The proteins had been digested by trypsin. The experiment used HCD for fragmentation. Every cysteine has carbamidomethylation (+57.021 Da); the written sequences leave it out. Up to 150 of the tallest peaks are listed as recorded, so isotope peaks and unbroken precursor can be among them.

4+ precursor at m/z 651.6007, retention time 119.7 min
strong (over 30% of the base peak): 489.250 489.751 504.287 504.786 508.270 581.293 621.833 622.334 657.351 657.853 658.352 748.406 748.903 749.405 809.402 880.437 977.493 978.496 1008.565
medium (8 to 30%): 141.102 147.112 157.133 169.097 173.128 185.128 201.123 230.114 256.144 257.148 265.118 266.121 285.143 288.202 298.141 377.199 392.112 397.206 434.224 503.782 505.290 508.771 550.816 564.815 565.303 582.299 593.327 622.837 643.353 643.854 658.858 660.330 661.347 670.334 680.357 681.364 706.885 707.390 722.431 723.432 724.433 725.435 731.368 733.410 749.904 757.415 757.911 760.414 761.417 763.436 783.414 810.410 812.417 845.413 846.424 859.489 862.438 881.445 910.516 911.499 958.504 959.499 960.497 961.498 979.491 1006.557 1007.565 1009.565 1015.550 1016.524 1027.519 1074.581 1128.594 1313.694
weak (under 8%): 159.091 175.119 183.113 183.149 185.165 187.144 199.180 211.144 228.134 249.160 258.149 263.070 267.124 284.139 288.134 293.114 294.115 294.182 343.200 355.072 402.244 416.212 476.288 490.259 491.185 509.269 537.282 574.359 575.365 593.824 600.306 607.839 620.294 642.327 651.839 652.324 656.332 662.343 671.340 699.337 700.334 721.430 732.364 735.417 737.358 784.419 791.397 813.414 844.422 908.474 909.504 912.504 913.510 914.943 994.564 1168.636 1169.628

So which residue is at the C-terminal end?
Residue: lysine (K).

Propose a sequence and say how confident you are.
{"ALLTHNLHDIGGAVTIPAEVFGTEK": "99%"}

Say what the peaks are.
internal PA-CO 141.102
y1 147.112
a2 157.133
internal PA 169.097
internal VT-CO 173.128
internal VT-H2O 183.113
internal IP-CO 183.149
b2 185.128
internal VT 201.123
internal IP 211.144
internal NL 228.134
internal PAE 298.141
y3 377.199
internal PAEV 397.206
y4-H2O 416.212
y4 434.224
y9 2+ 489.250
y9 2+ isotope 489.751
b9 2+ 508.270
b9 2+ isotope 508.771
b9 2+ 2nd isotope 509.269
y10-NH3 2+ 537.282
b10 2+ 564.815
y5 581.293
y5 isotope 582.299
b11 2+ 593.327
b11 2+ isotope 593.824
b12 2+ 621.833
b12 2+ isotope 622.334
b12 2+ 2nd isotope 622.837
b13 2+ 657.351
b13 2+ isotope 657.853
b13 2+ 2nd isotope 658.352
b13 2+ 3rd isotope 658.858
y6 680.357
y6 isotope 681.364
b14 2+ 706.885
b14 2+ isotope 707.390
b15-H2O 2+ 748.406
b15-H2O 2+ isotope 748.903
b15-H2O 2+ 2nd isotope 749.405
b15-H2O 2+ 3rd isotope 749.904
b15 2+ 757.415
b15 2+ isotope 757.911
b7 763.436
y7-H2O 791.397
y7 809.402
y7 isotope 810.410
y8-H2O 862.438
y8 880.437
y8 isotope 881.445
y9 977.493
y9 isotope 978.496
y9 2nd isotope 979.491
b13 1313.694
Probably co-isolated: FGHQSLIPLLNAQDELR [z=3] - y1 175.119, y2 288.202, y5 660.330, b6 670.334, y6 731.368, b7 783.414, y7 845.413, y10 1168.636